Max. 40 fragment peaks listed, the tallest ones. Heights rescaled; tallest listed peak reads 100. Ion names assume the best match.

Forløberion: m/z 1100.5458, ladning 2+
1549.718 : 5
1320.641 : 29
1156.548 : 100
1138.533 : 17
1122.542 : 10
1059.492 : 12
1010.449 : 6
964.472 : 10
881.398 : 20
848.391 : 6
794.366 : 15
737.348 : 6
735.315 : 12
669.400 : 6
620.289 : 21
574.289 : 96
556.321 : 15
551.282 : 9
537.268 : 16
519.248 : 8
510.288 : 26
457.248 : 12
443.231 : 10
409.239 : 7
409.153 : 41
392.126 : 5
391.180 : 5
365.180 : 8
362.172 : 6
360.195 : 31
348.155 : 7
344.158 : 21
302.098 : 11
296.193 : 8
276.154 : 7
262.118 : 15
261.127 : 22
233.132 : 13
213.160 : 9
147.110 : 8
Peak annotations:
m/z 1156.548: y_11
m/z 360.195: b_3
m/z 620.289: y_6
m/z 1138.533: y_11-H2O
m/z 537.268: internal PPNLD
m/z 556.321: b_5-H2O
m/z 735.315: y_7
m/z 1059.492: y_10
m/z 213.160: b_2
m/z 519.248: y_5
m/z 147.110: y_1
m/z 276.154: y_2
m/z 362.172: internal M[+15.9949]LT
m/z 848.391: y_8
m/z 669.400: b_6-H2O
m/z 391.180: y_3
Peptide: VLM[+15.9949]LTLQNDPPNLDTGADEK
Confidence in the match: high
Modified residues: oxidation on M3
Chemical formula: C93H154N24O35S
Theoretical neutral mass: 2199.0729 Da
Error: +1.9 ppm
Explained intensity: 40%
Bond coverage: 11 of 19
Observed mass: 2199.077 Da

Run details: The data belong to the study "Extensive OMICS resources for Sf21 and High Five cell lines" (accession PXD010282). The study covers Spodoptera frugiperda and Trichoplusia ni. The sample: strain: Sf21; material: cells; extract: tryptic peptides, high pH reversed-phase prefractionated; method: MaxQuant Andromeda peak list, HCD FTMS. The peptides result from digestion with trypsin. Peaks come from MaxQuant's processed lists, in which most multiply charged fragments are given as 1+.